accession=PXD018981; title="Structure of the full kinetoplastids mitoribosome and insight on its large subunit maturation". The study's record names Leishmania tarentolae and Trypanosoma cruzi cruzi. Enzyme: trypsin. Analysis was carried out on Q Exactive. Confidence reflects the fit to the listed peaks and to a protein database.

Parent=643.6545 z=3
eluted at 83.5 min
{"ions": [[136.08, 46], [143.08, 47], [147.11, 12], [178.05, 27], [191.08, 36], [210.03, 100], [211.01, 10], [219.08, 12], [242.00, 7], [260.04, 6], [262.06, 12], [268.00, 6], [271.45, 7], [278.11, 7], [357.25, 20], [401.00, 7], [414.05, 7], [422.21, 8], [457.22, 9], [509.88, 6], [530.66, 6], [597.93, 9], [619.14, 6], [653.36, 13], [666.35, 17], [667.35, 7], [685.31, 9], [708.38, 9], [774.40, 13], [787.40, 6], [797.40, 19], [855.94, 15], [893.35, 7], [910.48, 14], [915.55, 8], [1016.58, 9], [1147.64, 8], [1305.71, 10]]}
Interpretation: SMYNQGTMTSTKELPIK
Certainty: 0.99
Runners-up: none close
Formula: C82H137N21O28S2 | Share of listed intensity explained: 37% | Backbone bonds with an ion: 8 of 16 | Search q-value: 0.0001 | Observed mass: 1927.942 Da | Residues the ladder does not order: S1-M2, N4-Q5, G6-T7, S10-L14, P15-I16
Peak annotations:
136.08	imm Y
191.08	a2
357.25	y3
855.94	y15++
653.36	y12++
774.40	y14++
219.08	b2
147.11	y1
1305.71	y12
708.38	y13-H2O++
1016.58	y9
915.55	y8
1147.64	y10